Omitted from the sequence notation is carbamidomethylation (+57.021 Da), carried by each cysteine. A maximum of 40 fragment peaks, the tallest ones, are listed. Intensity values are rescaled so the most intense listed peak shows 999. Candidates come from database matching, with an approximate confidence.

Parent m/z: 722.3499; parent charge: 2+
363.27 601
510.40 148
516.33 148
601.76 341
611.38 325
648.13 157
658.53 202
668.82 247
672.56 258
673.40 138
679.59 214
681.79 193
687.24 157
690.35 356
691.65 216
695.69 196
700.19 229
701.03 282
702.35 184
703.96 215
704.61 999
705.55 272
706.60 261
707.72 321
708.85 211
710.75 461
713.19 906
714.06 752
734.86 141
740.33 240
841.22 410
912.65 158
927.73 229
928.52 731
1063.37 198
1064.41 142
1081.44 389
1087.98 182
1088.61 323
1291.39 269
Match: AGLNCSTETM[+15.9949]PIK[+6.0201]
How sure: 99%
Competing matches: nothing close
PTMs: oxidation on M10 and a heavy SILAC label on K13
Molecular formula: C52[13C]6H100N16O22S2
Theoretical neutral mass: 1442.6841 Da
Mass error: +0.8 ppm
Bonds covered: 10 of 12
Protein: Eukaryotic translation initiation factor 2 subunit 1 (Eif2s1, Q6ZWX6)
Position in protein: 214-226
Organism: Mus musculus
Observed mass: 1442.685 Da
Order not shown by the fragments: A1-G2, P11-I12
Annotated peaks: 363.27 is y3, 510.40 is y4, 516.33 is b5, 601.76 is y10^2, 611.38 is y5, 658.53 is y11^2, 687.24 is b7-NH3 or y12^2, 713.19 is prec-H2O^2, 740.33 is y6, 841.22 is y7, 928.52 is y8, 1063.37 is b10-H2O, 1081.44 is b10, 1088.61 is y9, 1291.39 is b12

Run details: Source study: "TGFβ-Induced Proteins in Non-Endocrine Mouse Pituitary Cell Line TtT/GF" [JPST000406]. Source organism: Mus musculus. TtT/GF cells SILAC-labelled (light Arg/Lys vs 13C6 Arg/Lys); vehicle (light) mixed with TGFβ or SB431542 (heavy) samples; proteins fractionated into about 24 fractions; LC-MS/MS on LTQ Orbitrap. Sample conditions: strain: TtT/GF; material: cultured cells; silac mix: vehicle (light) and TGFβ (heavy); fraction: fraction 13. The protein sample was treated with trypsin for digestion. Instrument = LTQ Orbitrap. Fragment masses are of low resolution, good to about 0.5 m/z.